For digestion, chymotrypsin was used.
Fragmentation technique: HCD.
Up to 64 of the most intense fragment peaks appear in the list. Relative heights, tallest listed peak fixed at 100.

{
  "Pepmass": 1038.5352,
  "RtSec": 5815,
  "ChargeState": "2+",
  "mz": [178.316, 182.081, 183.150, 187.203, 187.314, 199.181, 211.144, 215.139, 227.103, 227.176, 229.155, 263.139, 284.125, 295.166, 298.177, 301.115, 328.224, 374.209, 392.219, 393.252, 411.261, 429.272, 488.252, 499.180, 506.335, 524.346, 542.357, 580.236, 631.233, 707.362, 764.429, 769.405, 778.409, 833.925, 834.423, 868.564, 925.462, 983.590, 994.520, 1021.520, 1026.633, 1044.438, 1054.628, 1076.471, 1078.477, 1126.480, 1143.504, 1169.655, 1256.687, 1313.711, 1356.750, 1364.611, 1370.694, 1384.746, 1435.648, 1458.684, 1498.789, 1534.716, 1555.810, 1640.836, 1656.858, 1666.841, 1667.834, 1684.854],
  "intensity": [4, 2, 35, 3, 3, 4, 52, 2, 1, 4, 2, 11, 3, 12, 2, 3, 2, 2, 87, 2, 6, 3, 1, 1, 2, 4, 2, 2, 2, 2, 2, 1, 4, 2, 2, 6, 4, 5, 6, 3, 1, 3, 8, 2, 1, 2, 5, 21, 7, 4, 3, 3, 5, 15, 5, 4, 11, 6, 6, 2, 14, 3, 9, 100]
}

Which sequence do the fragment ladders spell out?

Precursor (2+) at m/z 1038.5352: neutral mass 2075.056 Da.

The y ladder begins at 19.018 (water plus a proton) and is read from the C-terminus:
y1 182.081: +163.063 = Y
y2 295.166: +113.085 = L/I
y3 392.219: +97.053 = P
y? 1364.611: +972.392 = a gap (residues unknown)
y? 1435.648: +71.037 = A
y? 1534.716: +99.068 = V
From the final y ion to the full peptide (MH+): 541.35 = a gap (residues unknown)

b series from the N-terminal end, starting value H+ (1.007):
b2 227.176: +226.169 = perhaps L/I + L/I
b3 328.224: +101.048 = T
b4 429.272: +101.048 = T
b5 542.357: +113.085 = L/I
b? 868.564: +326.207 = a gap (residues unknown)
b? 983.590: +115.026 = D
b? 1054.628: +71.038 = A
b? 1169.655: +115.027 = D
b? 1256.687: +87.032 = S
b? 1313.711: +57.024 = G
b? 1384.746: +71.035 = A
b? 1498.789: +114.043 = N
b? 1555.810: +57.021 = G
b? 1684.854: +129.044 = E
Delta mass, final b ion to full peptide (MH+ minus water): 373.20 = a gap (residues unknown)

Joining the ladders at b 868.564 and y 1364.611: 156.10 = R

Result: [gap 226.169]TTLVARDADSGANGEPLY, incomplete where a mass is shown. Leu and Ile weigh the same, so both are written L.

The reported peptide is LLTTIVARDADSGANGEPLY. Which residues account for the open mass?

LL weighs 226.168, for the gap of 226.169.
Its calculated mass is 2075.053 Da, and the precursor gives 2075.056.

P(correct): 99%
Peaks accounted for:
182.081 y1
295.166 y2
392.219 y3
1364.611 y13
1435.648 y14
1534.716 y15
227.176 b2
328.224 b3
429.272 b4
542.357 b5
868.564 b8
983.590 b9
1054.628 b10
1169.655 b11
1256.687 b12
1313.711 b13
1384.746 b14
1498.789 b15
1555.810 b16
778.409 b16++
1684.854 b17
374.209 y3-H2O
411.261 b4-H2O
524.346 b5-H2O
769.405 b16-H2O++
1666.841 b17-H2O
1667.834 b17-NH3
833.925 b17-H2O++
834.423 b17-NH3++
199.181 a2
1026.633 a10
1356.750 a14
1656.858 a17
183.150 int. PL-CO
211.144 int. PL
215.139 int. LT
227.103 int. EP
284.125 int. GEP
301.115 int. NGE